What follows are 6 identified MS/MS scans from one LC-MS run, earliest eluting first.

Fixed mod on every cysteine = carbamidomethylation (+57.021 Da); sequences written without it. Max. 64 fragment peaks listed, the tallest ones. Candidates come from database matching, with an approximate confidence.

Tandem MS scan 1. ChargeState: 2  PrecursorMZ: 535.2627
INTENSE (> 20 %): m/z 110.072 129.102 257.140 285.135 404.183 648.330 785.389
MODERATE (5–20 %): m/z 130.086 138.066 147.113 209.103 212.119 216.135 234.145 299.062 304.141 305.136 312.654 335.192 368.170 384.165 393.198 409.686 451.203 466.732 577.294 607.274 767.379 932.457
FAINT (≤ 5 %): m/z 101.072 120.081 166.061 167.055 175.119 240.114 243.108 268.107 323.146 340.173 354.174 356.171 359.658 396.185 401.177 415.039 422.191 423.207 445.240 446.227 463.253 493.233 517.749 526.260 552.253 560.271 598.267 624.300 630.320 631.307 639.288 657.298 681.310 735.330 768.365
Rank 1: HFHANQTSK
Chance of being right: 99%
Fragment ions:
ion	m/z
immonium Q	101.072
immonium H	110.072
immonium F	120.081
y1-H2O+	129.102
y1-NH3+	130.086
y1+	147.113
int(HA)	209.103
y2-H2O+	216.135
y2+	234.145
int(NQ)	243.108
a2+	257.140
b2+	285.135
b5++	304.141
int(HAN)	323.146
y3+	335.192
int(FHA)	356.171
b6-NH3++	359.658
b6++	368.170
y7++	393.198
b3-H2O+	404.183
b7-H2O++	409.686
b3+	422.191
y4-H2O+	445.240
y4-NH3+	446.227
int(HANQ)	451.203
y4+	463.253
y8++	466.732
b4+	493.233
precursor-H2O++	526.260
y5-NH3+	560.271
y5+	577.294
b5+	607.274
y6-H2O+	630.320
y6-NH3+	631.307
y6+	648.330
b6+	735.330
y7-H2O+	767.379
y7-NH3+	768.365
y7+	785.389
y8+	932.457

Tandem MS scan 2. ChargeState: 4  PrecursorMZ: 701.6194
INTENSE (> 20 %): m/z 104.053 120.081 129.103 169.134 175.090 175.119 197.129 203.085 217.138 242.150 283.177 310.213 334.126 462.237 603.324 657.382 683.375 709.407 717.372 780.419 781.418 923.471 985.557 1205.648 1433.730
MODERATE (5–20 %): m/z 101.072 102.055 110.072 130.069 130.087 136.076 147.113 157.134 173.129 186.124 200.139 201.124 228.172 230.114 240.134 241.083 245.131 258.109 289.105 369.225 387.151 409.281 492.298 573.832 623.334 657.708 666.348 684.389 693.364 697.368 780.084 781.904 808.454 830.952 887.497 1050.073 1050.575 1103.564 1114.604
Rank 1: MAMLQEEPVIVKPMPGKPNTQNPPR as its M+1 isotope
Chance of being right: 90%
Fragment ions:
ion	m/z
immonium Q	101.072
immonium E	102.055
immonium M	104.053
int(PV-CO)	169.134
a2+	175.090
y1+	175.119
int(GK)	186.124
int(PV)	197.129
b2+	203.085
int(ML-CO)	217.138
int(VK)	228.172
int(TQ)	230.114
int(LQ)	242.150
int(ML)	245.131
int(QE)	258.109
int(PGK)	283.177
int(PVI)	310.213
b3+	334.126
y3+	369.225
int(QEE)	387.151
int(PVIV)	409.281
y8++	462.237
y11++	603.324
y13++	717.372
y14++	781.418
y15++	830.952
y16++	887.497
y8+	923.471
y18++	985.557
y19++	1050.073
y19++ isotope	1050.575
y20++	1114.604
y11+	1205.648
y13+	1433.730

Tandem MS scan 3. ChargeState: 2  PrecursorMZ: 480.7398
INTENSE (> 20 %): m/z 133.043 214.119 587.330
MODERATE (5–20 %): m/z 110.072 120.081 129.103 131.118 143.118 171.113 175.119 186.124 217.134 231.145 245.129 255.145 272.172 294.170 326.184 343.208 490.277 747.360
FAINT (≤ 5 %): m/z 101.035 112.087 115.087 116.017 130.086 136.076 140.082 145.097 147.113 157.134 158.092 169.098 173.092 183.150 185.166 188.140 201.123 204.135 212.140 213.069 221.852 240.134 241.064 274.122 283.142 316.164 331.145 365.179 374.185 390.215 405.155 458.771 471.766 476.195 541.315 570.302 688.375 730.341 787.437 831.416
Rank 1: (carb)-GLCPFAPR
Chance of being right: 99%
Fragment ions:
ion	m/z
b1+	101.035
immonium R-NH3	112.087
immonium F	120.081
immonium C(cam)	133.043
y1-NH3+	158.092
int(AP)	169.098
y1+	175.119
a2+	186.124
b2+	214.119
int(PF-CO)	217.134
int(PF)	245.129
y2-NH3+	255.145
y2+	272.172
int(LC)	274.122
y5++	294.170
int(PFA)	316.164
y3-NH3+	326.184
y3+	343.208
y6++	374.185
int(CPFA)	476.195
y4+	490.277
y5-NH3+	570.302
y5+	587.330
y6-NH3+	730.341
y6+	747.360

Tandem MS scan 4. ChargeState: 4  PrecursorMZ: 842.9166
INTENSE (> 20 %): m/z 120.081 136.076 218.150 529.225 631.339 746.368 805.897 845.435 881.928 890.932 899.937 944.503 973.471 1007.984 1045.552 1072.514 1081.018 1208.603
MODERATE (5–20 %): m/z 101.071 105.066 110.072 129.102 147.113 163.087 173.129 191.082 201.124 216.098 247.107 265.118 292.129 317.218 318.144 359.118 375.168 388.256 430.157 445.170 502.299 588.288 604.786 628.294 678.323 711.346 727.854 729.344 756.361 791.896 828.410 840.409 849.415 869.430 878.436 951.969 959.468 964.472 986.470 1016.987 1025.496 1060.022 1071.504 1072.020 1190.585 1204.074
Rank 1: (carb)-FTCSGKPIHHFVGVSTFSQYTVVDENAVAK
Chance of being right: 99%
Fragment ions:
ion	m/z
immonium Q	101.071
immonium H	110.072
immonium F	120.081
y1-H2O+	129.102
immonium Y	136.076
y1+	147.113
a1+	163.087
b1+	191.082
y2-NH3+	201.124
int(SQ)	216.098
y2+	218.150
int(YT-H2O)	247.107
int(YT)	265.118
b2+	292.129
y3+	317.218
int(DEN)	359.118
y4+	388.256
int(DENA)	430.157
y5+	502.299
b10++	604.786
y6+	631.339
b11++	678.323
b12++	727.854
y7-NH3+	729.344
y7+	746.368
b13++	756.361
b14++	805.897
y8-NH3+	828.410
b15-H2O++	840.409
y8+	845.435
b15++	849.415
b16-H2O++	890.932
b16++	899.937
y9+	944.503
b17-H2O++	964.472
b17++	973.471
b18-H2O++	1007.984
b18++	1016.987
y10+	1045.552
b9+	1071.504
b19-H2O++	1072.020
b19-NH3++	1072.514
b19++	1081.018
b21-H2O++	1204.074

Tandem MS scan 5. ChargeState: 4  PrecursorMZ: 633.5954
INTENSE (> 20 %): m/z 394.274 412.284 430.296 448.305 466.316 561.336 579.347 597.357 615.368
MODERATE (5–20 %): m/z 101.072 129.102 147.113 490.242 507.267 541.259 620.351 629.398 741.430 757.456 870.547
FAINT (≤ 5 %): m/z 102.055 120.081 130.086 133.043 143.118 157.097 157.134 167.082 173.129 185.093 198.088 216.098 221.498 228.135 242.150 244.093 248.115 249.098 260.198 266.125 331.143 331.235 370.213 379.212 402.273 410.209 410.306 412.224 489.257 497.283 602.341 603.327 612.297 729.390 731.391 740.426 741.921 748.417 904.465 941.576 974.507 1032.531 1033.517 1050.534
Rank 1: QHLQIQSSQPSLNEAIQNLAAIK
Chance of being right: 99%
Fragment ions:
ion	m/z
a1+	101.072
immonium E	102.055
y1-H2O+	129.102
y1-NH3+	130.086
y1+	147.113
b2-H2O+	248.115
b2-NH3+	249.098
y2+	260.198
b2+	266.125
y3+	331.235
b3+	379.212
y4+	402.273
b4-H2O+	489.257
b4-NH3+	490.242
b4+	507.267
b5-H2O+	602.341
b5-NH3+	603.327
b5+	620.351
y6+	629.398
b6-NH3+	731.391
y7-NH3+	740.426
y14++	741.430
b6+	748.417
y7+	757.456
y8+	870.547
b8-H2O+	904.465
y9+	941.576
b9-H2O+	1032.531
b9-NH3+	1033.517
b9+	1050.534

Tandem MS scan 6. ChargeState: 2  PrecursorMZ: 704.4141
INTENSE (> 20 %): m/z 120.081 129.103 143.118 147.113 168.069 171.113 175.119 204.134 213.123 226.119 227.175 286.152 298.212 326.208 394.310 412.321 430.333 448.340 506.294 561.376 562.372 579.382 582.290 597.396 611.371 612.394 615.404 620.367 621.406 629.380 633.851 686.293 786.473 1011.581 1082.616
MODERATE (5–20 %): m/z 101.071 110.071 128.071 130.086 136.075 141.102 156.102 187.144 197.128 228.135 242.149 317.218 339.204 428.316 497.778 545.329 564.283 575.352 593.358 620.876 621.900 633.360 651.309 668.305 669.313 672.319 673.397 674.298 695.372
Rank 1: (ac)-LGIAPQIQDLLGK
Chance of being right: 99%
Fragment ions:
ion	m/z
immonium Q	101.071
y1-H2O+	129.103
y1-NH3+	130.086
y1+	147.113
b1+	156.102
y2+	204.134
b2+	213.123
int(GIA)	242.149
a3+	298.212
y3+	317.218
b3+	326.208
int(PQI)	339.204
y9-NH3++	497.778
y9++	506.294
y5+	545.329
int(PQIQD)	582.290
int(PQIQDL)	695.372
y7+	786.473
y9+	1011.581
y10+	1082.616

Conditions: This one is from Homo sapiens. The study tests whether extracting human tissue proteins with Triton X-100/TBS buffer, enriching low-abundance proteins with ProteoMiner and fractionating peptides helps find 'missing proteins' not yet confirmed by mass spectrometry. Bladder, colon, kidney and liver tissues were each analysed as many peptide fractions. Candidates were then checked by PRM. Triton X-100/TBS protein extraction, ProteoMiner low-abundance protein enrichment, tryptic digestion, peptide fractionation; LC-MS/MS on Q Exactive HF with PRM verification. The peptides result from digestion with trypsin. Dissociation method: HCD.